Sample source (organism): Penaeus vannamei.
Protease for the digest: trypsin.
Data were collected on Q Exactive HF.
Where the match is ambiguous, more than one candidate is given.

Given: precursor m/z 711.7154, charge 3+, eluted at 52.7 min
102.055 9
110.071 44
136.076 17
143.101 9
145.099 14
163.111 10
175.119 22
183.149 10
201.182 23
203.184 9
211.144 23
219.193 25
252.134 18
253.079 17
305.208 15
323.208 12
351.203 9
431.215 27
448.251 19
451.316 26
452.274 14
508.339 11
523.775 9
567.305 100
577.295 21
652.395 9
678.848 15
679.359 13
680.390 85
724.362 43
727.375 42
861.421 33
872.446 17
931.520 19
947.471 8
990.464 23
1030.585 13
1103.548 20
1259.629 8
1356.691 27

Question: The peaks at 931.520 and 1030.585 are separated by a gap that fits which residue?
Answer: The gap amounts to 99.065; the matching residue is valine (V) at residue mass 99.068.

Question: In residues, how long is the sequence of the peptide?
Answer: 16 residues long.

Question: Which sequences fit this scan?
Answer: [iTRAQ8plex]-FDLPPGVLEHFETATR, 99%

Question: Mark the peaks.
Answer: 102.055 [imm E], 110.071 [imm H], 175.119 [y1], 183.149 [int. LP-CO], 211.144 [int. LP], 252.134 [int. PPG], 351.203 [int. PPGV], 431.215 [y7++], 448.251 [y4], 567.305 [b2], 577.295 [y5], 652.395 [a3], 678.848 [y12++], 680.390 [b3], 724.362 [y6], 727.375 [y13++], 861.421 [y7], 931.520 [b6], 990.464 [y8], 1030.585 [b7], 1103.548 [y9], 1259.629 [y11], 1356.691 [y12]

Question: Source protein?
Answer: Hemocyanin (A0A1Y0DT76), residues 375 to 390 (not unique: other genes encoding it, 4).

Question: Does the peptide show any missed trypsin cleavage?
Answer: None present.

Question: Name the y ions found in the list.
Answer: y1, y4, y5, y6, y7, y8, y9, y11, y12 and y13.

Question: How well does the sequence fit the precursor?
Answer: The theoretical value, m/z 711.7142, yields a relative error of +1.6 ppm.